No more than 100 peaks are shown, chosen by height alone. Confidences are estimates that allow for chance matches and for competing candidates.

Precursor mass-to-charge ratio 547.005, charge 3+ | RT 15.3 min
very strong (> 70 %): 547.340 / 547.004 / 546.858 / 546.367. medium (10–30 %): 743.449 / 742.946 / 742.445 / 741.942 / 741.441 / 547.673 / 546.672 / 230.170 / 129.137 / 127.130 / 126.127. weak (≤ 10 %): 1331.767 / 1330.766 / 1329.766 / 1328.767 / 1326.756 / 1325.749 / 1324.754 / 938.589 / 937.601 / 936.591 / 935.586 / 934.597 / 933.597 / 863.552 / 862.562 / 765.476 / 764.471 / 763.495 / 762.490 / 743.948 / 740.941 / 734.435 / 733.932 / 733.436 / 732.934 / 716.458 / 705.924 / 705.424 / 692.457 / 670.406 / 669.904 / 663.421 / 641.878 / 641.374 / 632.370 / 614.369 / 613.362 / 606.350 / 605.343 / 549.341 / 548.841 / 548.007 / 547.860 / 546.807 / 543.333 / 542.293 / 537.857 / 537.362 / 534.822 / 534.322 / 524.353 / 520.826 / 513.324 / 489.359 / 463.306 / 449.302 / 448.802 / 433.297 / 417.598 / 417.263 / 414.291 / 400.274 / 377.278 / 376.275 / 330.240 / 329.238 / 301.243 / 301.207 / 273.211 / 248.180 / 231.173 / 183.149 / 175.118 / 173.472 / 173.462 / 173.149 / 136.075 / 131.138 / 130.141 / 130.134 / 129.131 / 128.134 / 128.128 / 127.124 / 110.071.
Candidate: (+229.16)-ALEAEYK(+229.16)K(+229.16)
Chance of being right: 0.90
Theoretical neutral mass: 1637.9961 Da; Matched intensity: 45%; Protein: Cytochrome c oxidase assembly-like protein (CTHT_0045520, G0S9E1); Position in protein: 61-68; Species: Chaetomium thermophilum; Measured neutral mass: 1637.993 Da
Peak annotations: 126.127 [reporter ion]; 127.124 [reporter ion]; 127.130 [reporter ion]; 128.128 [reporter ion]; 128.134 [reporter ion]; 129.131 [reporter ion]; 129.137 [reporter ion]; 130.134 [reporter ion]; 130.141 [reporter ion]; 131.138 [reporter ion]; 136.075 [imm. Y]; 230.170 [whole tag]; 231.173 [whole tag M+1]; 273.211 [a1]; 301.207 [b1]; 376.275 [y1]; 377.278 [y1 M+1]; 414.291 [b2]; 448.802 [y3^2+]; 449.302 [y3^2+ M+1]; 513.324 [y4^2+]; 543.333 [b3]; 547.004 [p^3+]; 547.340 [p^3+ M+1]; 547.673 [p^3+ M+2]; 548.007 [p^3+ M+3]; 548.841 [y5^2+]; 549.341 [y5^2+ M+1]; 613.362 [y6^2+]; 632.370 [b7^2+]; 669.904 [y7^2+]; 670.406 [y7^2+ M+1]

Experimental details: The material is from Thermochaetoides thermophila. Experimental condition: strain: CGMCC 3.17990; material: mycelium; medium: CCM medium; time: 3 days growth; temperature: 30, 50 and 55 °C mixed in one TMT set; fraction: 3. Proteins were digested with trypsin. MS/MS on Q Exactive Plus, fragmentation by HCD.